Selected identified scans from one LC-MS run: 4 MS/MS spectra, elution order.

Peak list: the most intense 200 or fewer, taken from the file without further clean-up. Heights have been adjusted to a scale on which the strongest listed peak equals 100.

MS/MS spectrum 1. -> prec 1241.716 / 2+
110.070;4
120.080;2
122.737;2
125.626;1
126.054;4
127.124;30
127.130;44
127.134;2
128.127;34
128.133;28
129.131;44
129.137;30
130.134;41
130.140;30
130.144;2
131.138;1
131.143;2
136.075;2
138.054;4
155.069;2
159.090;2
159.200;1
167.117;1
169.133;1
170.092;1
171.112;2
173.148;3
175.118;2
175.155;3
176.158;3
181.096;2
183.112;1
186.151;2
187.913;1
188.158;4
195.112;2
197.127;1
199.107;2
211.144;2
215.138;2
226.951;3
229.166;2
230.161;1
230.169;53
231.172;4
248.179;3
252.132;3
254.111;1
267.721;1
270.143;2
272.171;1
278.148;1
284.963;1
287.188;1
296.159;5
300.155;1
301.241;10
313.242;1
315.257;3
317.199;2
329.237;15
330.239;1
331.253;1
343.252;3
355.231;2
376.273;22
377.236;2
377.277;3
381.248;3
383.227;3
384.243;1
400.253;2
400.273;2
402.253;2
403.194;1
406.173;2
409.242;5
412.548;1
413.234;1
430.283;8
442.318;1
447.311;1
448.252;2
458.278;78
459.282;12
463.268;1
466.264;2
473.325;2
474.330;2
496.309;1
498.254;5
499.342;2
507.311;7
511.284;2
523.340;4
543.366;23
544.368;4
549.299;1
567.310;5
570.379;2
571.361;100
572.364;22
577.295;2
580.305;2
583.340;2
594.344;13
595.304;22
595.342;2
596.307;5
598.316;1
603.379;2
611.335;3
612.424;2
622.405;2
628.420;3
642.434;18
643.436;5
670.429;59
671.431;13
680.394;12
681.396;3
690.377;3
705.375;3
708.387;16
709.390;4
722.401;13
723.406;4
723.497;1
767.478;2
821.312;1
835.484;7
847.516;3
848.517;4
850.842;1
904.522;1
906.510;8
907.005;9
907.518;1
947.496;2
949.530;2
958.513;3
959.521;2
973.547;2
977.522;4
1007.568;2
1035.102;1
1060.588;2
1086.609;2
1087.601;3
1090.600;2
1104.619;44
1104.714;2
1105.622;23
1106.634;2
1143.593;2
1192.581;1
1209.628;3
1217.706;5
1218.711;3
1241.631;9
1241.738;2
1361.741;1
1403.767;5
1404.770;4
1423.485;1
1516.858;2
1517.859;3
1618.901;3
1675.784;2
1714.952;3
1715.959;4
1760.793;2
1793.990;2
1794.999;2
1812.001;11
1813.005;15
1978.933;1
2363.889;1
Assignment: [TMT6plex]-VELVPPTLGEIPTAIQSMK[TMT6plex] isolated at M+1
Reliability: 0.99
Chemical formula: C107[13C]8H195N23[15N]2O32S
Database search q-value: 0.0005
Neutral mass: 2481.417 Da (M+1 peak)
Peak annotations:
376.273: y1
507.311: y2
594.344: y3
722.401: y4
835.484: y5
1007.568: y7
1104.619: y8
1217.706: y9
1403.767: y11
1516.858: y12
1714.952: y14
1812.001: y15
329.237: b1
458.278: b2
571.361: b3
670.429: b4
767.478: b5
705.375: y4-NH3
1086.609: y8-H2O
1087.601: y8-NH3
1793.990: y15-H2O
301.241: a1
430.283: a2
543.366: a3
642.434: a4
167.117: int(PP-CO)
169.133: int(VP-CO)
171.112: int(LG)
181.096: int(PT-H2O)
195.112: int(PP)
197.127: int(VP)
199.107: int(PT)
211.144: int(IP)
215.138: int(TL)
252.132: int(PTA-H2O)
270.143: int(PTA)
278.148: int(PPT-H2O)
296.159: int(PPT)
300.155: int(LGE)
383.227: int(IPTA)
409.242: int(PPTL)
413.234: int(LGEI)
466.264: int(PPTLG)
498.254: int(PTLGE)
511.284: int(PTAIQ)
595.304: int(PPTLGE)
598.316: int(PTAIQS)
611.335: int(PTLGEI)
230.169: cleaved tag
127.124: reporter
127.130: reporter
127.134: reporter
128.127: reporter
128.133: reporter
129.131: reporter
129.137: reporter
130.134: reporter
130.140: reporter
130.144: reporter
131.138: reporter
131.143: reporter
231.172: cleaved tag isotope
330.239: b1 isotope
377.277: y1 isotope
459.282: b2 isotope
544.368: a3 isotope
572.364: b3 isotope
595.342: y3 isotope
596.307: int(PPTLGE) isotope
643.436: a4 isotope
671.431: b4 isotope
723.406: y4 isotope
1105.622: y8 isotope
1106.634: y8 2nd isotope
1218.711: y9 isotope
1404.770: y11 isotope
1517.859: y12 isotope
1715.959: y14 isotope
1794.999: y15-H2O isotope
1813.005: y15 isotope

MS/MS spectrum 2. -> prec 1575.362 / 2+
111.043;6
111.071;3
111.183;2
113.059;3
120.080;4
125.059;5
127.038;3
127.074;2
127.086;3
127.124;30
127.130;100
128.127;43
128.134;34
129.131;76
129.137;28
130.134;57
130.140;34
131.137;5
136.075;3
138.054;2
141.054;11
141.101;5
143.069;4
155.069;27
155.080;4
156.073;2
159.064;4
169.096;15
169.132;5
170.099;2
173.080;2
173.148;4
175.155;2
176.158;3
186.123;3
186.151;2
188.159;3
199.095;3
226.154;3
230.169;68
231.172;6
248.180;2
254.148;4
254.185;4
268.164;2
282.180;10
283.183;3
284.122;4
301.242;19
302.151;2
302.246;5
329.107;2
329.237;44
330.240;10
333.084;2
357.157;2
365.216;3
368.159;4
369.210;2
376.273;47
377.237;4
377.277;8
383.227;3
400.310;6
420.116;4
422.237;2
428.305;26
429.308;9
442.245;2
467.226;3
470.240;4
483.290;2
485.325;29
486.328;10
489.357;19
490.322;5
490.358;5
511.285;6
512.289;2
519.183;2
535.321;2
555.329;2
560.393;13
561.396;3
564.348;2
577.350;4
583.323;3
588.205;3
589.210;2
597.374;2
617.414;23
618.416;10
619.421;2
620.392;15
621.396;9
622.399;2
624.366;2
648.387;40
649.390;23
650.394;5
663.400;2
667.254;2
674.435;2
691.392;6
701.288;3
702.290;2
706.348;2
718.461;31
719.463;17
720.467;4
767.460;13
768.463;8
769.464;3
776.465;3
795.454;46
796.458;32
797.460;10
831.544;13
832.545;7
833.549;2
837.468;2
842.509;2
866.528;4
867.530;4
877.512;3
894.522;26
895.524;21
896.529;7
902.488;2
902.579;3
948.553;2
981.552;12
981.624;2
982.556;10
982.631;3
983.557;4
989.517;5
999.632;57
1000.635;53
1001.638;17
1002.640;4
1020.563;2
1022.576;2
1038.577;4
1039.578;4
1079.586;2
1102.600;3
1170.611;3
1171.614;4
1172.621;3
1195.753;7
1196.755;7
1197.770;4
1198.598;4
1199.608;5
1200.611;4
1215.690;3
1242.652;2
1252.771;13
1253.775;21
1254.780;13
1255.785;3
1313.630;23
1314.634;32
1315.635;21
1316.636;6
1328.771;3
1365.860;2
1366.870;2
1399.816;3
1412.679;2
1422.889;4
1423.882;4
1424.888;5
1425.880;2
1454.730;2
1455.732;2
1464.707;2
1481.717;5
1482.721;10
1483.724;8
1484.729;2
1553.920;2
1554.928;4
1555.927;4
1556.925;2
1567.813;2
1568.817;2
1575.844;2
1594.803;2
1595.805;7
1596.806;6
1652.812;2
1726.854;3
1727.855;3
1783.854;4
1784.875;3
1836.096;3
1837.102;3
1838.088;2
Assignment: [TMT6plex]-VVGYFVSGC[Carbamidomethyl]DPAIMGIGPVPAITGALK[TMT6plex] isolated at M+2
Reliability: 0.99
Chemical formula: C139[13C]8H237N31[15N]2O38S2
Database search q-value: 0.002
Neutral mass: 3148.709 Da (M+2 peak)
Peak annotations:
376.273: y1
489.357: y2
560.393: y3
617.414: y4
718.461: y5
831.544: y6
902.579: y7
999.632: y8
1195.753: y10
1252.771: y11
1365.860: y12
1422.889: y13
1553.920: y14
329.237: b1
428.305: b2
485.325: b3
648.387: b4
795.454: b5
894.522: b6
981.552: b7
1038.577: b8
1198.598: b9
1313.630: b10
1481.717: b12
1594.803: b13
981.624: y8-H2O
1020.563: b8-H2O
301.242: a1
400.310: a2
620.392: a4
767.460: a5
866.528: a6
1170.611: a9
127.086: int(GP-CO)
141.101: int(PA-CO)
155.080: int(GP)
169.096: int(PA)
254.148: int(GPV)
268.164: int(IGP)
282.180: int(PAI)
284.122: int(DPA)
302.151: int(IMG)
333.084: int(GC[Carbamidomethyl]D)
365.216: int(PVPA)
368.159: int(GYF)
383.227: int(PAIT)
420.116: int(SGC[Carbamidomethyl]D)
467.226: int(VGYF)
470.240: int(PAIMG)
511.285: int(PAITGA)
583.323: int(PAIMGI)
120.080: immonium F
136.075: immonium Y
230.169: cleaved tag
127.124: reporter
127.130: reporter
128.127: reporter
128.134: reporter
129.131: reporter
129.137: reporter
130.134: reporter
130.140: reporter
131.137: reporter
170.099: int(PA) isotope
231.172: cleaved tag isotope
283.183: int(PAI) isotope
302.246: a1 isotope
330.240: b1 isotope
377.277: y1 isotope
429.308: b2 isotope
486.328: b3 isotope
490.358: y2 isotope
512.289: int(PAITGA) isotope
561.396: y3 isotope
618.416: y4 isotope
619.421: y4 2nd isotope
621.396: a4 isotope
622.399: a4 2nd isotope
649.390: b4 isotope
650.394: b4 2nd isotope
719.463: y5 isotope
720.467: y5 2nd isotope
768.463: a5 isotope
769.464: a5 2nd isotope
796.458: b5 isotope
797.460: b5 2nd isotope
832.545: y6 isotope
833.549: y6 2nd isotope
867.530: a6 isotope
895.524: b6 isotope
896.529: b6 2nd isotope
982.556: b7 isotope
982.631: y8-H2O isotope
983.557: b7 2nd isotope
1000.635: y8 isotope
1001.638: y8 2nd isotope
1002.640: y8 3rd isotope
1039.578: b8 isotope
1171.614: a9 isotope
1172.621: a9 2nd isotope
1196.755: y10 isotope
1199.608: b9 isotope
1200.611: b9 2nd isotope
1253.775: y11 isotope
1254.780: y11 2nd isotope
1255.785: y11 3rd isotope
1314.634: b10 isotope
1315.635: b10 2nd isotope
1316.636: b10 3rd isotope
1366.870: y12 isotope
1423.882: y13 isotope
1424.888: y13 2nd isotope
1425.880: y13 3rd isotope
1482.721: b12 isotope
1483.724: b12 2nd isotope
1484.729: b12 3rd isotope
1554.928: y14 isotope
1555.927: y14 2nd isotope
1556.925: y14 3rd isotope
1595.805: b13 isotope
1596.806: b13 2nd isotope

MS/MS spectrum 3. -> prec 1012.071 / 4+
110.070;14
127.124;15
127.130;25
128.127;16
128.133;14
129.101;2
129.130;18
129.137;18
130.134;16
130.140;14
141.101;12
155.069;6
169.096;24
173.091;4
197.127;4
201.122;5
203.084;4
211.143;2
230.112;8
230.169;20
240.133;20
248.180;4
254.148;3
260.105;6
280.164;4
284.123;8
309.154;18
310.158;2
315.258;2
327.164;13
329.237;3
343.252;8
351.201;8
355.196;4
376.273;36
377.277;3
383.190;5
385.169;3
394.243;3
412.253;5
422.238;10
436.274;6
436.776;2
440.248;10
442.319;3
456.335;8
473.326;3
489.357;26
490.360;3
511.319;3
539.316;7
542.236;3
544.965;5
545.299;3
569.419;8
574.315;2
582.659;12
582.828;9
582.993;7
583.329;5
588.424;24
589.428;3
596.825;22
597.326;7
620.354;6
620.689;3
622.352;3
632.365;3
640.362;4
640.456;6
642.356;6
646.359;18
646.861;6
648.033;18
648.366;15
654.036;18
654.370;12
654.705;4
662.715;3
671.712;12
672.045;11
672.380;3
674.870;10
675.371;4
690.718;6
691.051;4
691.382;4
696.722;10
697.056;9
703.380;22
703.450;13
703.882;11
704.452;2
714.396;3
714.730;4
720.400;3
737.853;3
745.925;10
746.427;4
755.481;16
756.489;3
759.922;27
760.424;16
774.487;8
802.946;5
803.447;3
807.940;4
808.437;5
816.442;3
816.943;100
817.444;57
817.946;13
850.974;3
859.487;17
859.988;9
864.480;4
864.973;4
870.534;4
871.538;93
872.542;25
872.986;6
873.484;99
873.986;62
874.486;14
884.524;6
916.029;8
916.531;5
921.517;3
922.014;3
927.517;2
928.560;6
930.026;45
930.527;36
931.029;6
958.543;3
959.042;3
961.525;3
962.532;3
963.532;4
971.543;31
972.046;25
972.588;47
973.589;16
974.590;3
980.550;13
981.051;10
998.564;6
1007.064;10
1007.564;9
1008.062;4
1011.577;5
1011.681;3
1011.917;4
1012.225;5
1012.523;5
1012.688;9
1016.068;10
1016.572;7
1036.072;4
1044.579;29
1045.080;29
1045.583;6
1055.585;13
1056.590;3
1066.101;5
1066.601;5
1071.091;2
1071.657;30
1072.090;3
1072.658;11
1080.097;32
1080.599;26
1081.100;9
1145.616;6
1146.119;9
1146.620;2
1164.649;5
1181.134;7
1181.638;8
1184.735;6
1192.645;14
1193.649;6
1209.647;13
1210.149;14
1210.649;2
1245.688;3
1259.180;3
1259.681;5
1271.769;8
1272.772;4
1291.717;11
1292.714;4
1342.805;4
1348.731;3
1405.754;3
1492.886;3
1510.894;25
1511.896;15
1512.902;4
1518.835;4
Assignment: [TMT6plex]-LLLADENGHVGGINLLTAGAMAGVP[Oxidation]AASLVTPADVIK[TMT6plex] isolated at M+2
Reliability: 0.85
Chemical formula: C174[13C]8H306N44[15N]2O54S
Neutral mass: 4044.255 Da (M+2 peak)
Peak annotations:
376.273: y1
489.357: y2
588.424: y3
703.450: y4
774.487: y5
871.538: y6
436.274: y6++
972.588: y7
1071.657: y8
1184.735: y9
1271.769: y10
1342.805: y11
1007.064: y19++
343.252: b1
456.335: b2
569.419: b3
640.456: b4
755.481: b5
884.524: b6
998.564: b7
1055.585: b8
1192.645: b9
596.825: b9++
1291.717: b10
646.359: b10++
1348.731: b11
674.870: b11++
1405.754: b12
703.380: b12++
1518.835: b13
759.922: b13++
816.943: b14++
873.484: b15++
930.026: b16++
980.550: b17++
1016.068: b18++
1044.579: b19++
1080.097: b20++
1145.616: b21++
1181.134: b22++
1209.647: b23++
1259.180: b24++
807.940: b14-H2O++
808.437: b14-NH3++
864.480: b15-H2O++
921.517: b16-NH3++
971.543: b17-H2O++
1036.072: b19-NH3++
1071.091: b20-H2O++
315.258: a1
1164.649: a9
141.101: int(PA-CO)
169.096: int(PA)
173.091: int(TA)
201.122: int(SL)
203.084: int(AM)
230.112: int(TAG)
260.105: int(GAM)
284.123: int(PAD)
355.196: int(VP[Oxidation]AA)
383.190: int(PADV)
385.169: int(TPAD)
110.070: immonium H
230.169: cleaved tag
127.124: reporter
127.130: reporter
128.127: reporter
128.133: reporter
129.130: reporter
129.137: reporter
130.134: reporter
130.140: reporter
377.277: y1 isotope
436.776: y6++ isotope
490.360: y2 isotope
589.428: y3 isotope
597.326: b9++ isotope
646.861: b10++ isotope
675.371: b11++ isotope
703.882: b12++ isotope
704.452: y4 isotope
756.489: b5 isotope
760.424: b13++ isotope
817.444: b14++ isotope
817.946: b14++ 2nd isotope
872.542: y6 isotope
873.986: b15++ isotope
874.486: b15++ 2nd isotope
922.014: b16-NH3++ isotope
930.527: b16++ isotope
931.029: b16++ 2nd isotope
972.046: b17-H2O++ isotope
973.589: y7 isotope
974.590: y7 2nd isotope
981.051: b17++ isotope
1007.564: y19++ isotope
1008.062: y19++ 2nd isotope
1016.572: b18++ isotope
1045.080: b19++ isotope
1045.583: b19++ 2nd isotope
1056.590: b8 isotope
1072.658: y8 isotope
1080.599: b20++ isotope
1081.100: b20++ 2nd isotope
1146.119: b21++ isotope
1146.620: b21++ 2nd isotope
1181.638: b22++ isotope
1193.649: b9 isotope
1210.149: b23++ isotope
1210.649: b23++ 2nd isotope
1259.681: b24++ isotope
1272.772: y10 isotope
1292.714: b10 isotope

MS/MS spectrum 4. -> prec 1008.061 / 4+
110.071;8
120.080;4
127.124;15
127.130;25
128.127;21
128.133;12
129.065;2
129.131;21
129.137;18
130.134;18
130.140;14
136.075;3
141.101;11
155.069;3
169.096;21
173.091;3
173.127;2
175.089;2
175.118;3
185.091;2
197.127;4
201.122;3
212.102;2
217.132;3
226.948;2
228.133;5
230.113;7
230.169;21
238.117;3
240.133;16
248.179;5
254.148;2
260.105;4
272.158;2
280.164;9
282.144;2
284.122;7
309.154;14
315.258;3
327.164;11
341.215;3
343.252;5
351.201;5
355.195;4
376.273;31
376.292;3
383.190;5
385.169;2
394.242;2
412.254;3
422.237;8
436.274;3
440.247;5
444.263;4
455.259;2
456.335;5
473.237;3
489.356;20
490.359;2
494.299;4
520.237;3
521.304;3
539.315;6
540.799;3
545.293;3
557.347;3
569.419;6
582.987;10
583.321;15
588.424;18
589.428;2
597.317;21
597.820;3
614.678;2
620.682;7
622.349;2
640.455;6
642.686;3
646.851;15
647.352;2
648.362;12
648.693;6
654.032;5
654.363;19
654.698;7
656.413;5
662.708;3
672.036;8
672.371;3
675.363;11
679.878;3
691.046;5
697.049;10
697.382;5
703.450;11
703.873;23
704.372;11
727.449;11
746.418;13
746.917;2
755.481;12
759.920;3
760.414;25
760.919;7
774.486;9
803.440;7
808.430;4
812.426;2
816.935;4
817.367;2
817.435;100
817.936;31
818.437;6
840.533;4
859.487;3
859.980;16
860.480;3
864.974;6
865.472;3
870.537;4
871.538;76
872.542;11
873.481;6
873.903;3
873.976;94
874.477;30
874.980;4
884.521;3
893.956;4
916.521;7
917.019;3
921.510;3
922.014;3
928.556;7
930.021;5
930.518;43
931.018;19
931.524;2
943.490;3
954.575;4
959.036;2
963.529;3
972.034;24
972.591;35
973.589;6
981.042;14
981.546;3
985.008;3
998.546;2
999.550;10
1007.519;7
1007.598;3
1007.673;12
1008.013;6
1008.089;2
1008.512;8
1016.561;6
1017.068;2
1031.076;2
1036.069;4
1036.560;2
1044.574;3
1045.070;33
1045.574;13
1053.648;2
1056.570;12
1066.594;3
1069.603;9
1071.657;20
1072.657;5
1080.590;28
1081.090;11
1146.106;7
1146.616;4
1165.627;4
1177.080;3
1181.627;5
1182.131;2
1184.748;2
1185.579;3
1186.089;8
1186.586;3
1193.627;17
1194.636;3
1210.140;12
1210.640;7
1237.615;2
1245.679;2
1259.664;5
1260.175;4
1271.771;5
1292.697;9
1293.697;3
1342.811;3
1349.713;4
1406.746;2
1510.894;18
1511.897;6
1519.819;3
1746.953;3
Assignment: [TMT6plex]-LLLADEN[Deamidated]GHVGGINLLTAGAMAGVPAASLVTPADVIK[TMT6plex] isolated at M+1
Reliability: 0.90
Chemical formula: C174[13C]8H305N43[15N]2O54S
Neutral mass: 4028.215 Da (M+1 peak)
Peak annotations:
376.273: y1
489.356: y2
588.424: y3
703.450: y4
774.486: y5
871.538: y6
436.274: y6++
972.591: y7
1071.657: y8
1271.771: y10
1342.811: y11
1510.894: y13
343.252: b1
456.335: b2
569.419: b3
640.455: b4
755.481: b5
884.521: b6
999.550: b7
1056.570: b8
1193.627: b9
597.317: b9++
1292.697: b10
646.851: b10++
1349.713: b11
675.363: b11++
1406.746: b12
703.873: b12++
1519.819: b13
760.414: b13++
817.435: b14++
1746.953: b15
873.976: b15++
930.518: b16++
981.042: b17++
1016.561: b18++
1045.070: b19++
1080.590: b20++
1146.106: b21++
1181.627: b22++
1210.140: b23++
1259.664: b24++
954.575: y7-H2O
1053.648: y8-H2O
808.430: b14-H2O++
864.974: b15-H2O++
921.510: b16-H2O++
972.034: b17-H2O++
1036.069: b19-H2O++
315.258: a1
1165.627: a9
129.065: int(AG)
141.101: int(PA-CO)
169.096: int(PA)
173.091: int(TA)
173.127: int(SL-CO)
197.127: int(VP)
201.122: int(SL)
212.102: int(TAG-H2O)
228.133: int(IN)
230.113: int(TAG)
240.133: int(PAA)
254.148: int(GVP)
260.105: int(GAM)
272.158: int(ASL)
284.122: int(PAD)
327.164: int(PAAS)
341.215: int(INL)
383.190: int(PADV)
385.169: int(TPAD)
440.247: int(PAASL)
539.315: int(PAASLV)
110.071: immonium H
230.169: cleaved tag
127.124: reporter
127.130: reporter
128.127: reporter
128.133: reporter
129.131: reporter
129.137: reporter
130.134: reporter
130.140: reporter
490.359: y2 isotope
589.428: y3 isotope
597.820: b9++ isotope
647.352: b10++ isotope
704.372: b12++ isotope
760.919: b13++ isotope
817.936: b14++ isotope
818.437: b14++ 2nd isotope
865.472: b15-H2O++ isotope
872.542: y6 isotope
874.477: b15++ isotope
874.980: b15++ 2nd isotope
922.014: b16-H2O++ isotope
931.018: b16++ isotope
931.524: b16++ 2nd isotope
973.589: y7 isotope
981.546: b17++ isotope
1017.068: b18++ isotope
1045.574: b19++ isotope
1072.657: y8 isotope
1081.090: b20++ isotope
1146.616: b21++ isotope
1182.131: b22++ isotope
1194.636: b9 isotope
1210.640: b23++ isotope
1260.175: b24++ isotope
1293.697: b10 isotope
1511.897: y13 isotope

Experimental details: enzyme=trypsin. Peptide fragmentation: HCD.